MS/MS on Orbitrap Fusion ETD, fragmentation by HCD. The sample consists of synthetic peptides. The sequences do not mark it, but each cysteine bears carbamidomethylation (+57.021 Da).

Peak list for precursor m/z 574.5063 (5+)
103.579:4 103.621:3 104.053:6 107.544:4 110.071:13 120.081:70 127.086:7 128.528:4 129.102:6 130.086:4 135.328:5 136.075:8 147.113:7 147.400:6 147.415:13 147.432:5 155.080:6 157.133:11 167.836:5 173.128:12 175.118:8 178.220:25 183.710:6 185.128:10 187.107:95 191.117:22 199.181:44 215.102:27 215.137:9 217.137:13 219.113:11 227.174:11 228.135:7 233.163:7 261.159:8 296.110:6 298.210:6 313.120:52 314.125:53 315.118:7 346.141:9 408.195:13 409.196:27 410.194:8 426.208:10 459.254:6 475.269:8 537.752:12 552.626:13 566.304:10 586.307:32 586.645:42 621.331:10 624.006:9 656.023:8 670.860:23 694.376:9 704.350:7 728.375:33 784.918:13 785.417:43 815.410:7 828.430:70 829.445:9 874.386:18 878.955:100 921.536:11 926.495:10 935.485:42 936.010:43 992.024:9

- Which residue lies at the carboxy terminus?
  Lysine (K)

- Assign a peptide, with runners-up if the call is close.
  DVMLENLALLTSLDVHHQKQHLGEK
Match confidence: 99%
Other candidates: none

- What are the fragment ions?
  y1 +K 147.113
y10²⁺ 621.331
y11²⁺ +V 670.860
y12²⁺ +D 728.375
y13²⁺ +L 784.918
y14²⁺ +S 828.430
y14³⁺ 552.626
y15²⁺ +T 878.955
y15³⁺ 586.307
y16²⁺ +L 935.485
y16³⁺ 624.006
y17²⁺ +L 992.024
b2 +DV 215.102
b3 +M 346.141
b7 815.410
y1-H2O 129.102
y1-NH3 130.086
y8-H2O²⁺ 475.269
y16-H2O²⁺ 926.495
a2 187.107
internal LA-CO 157.133
internal LA 185.128
internal LL-CO 199.181
internal LT 215.137
internal LL 227.174
internal NL 228.135
internal LAL 298.210
immonium M 104.053
immonium H 110.071
y15³⁺+i 586.645

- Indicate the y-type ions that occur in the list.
  y1, y10, y11, y12, y13, y14, y15, y16 and y17.

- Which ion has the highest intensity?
  Ion y15²⁺ is the peak at m/z 878.955: the last 15 residues (TSLDVHHQKQHLGEK), charge 2+.